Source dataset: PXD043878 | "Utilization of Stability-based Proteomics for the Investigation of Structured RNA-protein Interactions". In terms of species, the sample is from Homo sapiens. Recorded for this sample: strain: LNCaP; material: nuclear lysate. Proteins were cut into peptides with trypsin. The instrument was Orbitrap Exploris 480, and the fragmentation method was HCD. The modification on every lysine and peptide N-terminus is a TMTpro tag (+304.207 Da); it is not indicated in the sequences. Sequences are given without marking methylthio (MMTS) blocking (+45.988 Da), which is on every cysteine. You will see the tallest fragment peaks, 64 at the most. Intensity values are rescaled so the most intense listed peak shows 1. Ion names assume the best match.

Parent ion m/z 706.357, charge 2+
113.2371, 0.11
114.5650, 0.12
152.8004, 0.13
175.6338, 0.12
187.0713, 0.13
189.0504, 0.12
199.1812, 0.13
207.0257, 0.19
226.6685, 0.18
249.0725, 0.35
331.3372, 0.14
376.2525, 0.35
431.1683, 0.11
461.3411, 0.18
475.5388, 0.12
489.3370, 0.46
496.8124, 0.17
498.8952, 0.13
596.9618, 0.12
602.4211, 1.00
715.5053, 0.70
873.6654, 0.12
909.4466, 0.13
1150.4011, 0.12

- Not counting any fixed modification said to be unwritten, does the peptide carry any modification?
  No modification to report.

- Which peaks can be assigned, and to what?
  249.0725 is y(2), 376.2525 is b(1), 489.3370 is b(2), 602.4211 is b(3), 715.5053 is b(4), 461.3411 is a(2), 187.0713 is int. GE, 207.0257 is int. CG

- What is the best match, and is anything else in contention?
  ALLLLCGEDD (confidence 0.99)

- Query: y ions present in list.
  y2.

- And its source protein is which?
  Annexin A5 (ANXA5, P08758), residues 311 to 320.

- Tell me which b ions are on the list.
  b1, b2, b3 and b4.

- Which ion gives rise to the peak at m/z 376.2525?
  The peak at m/z 376.2525 is b(1): the first residue (A), charge 1+.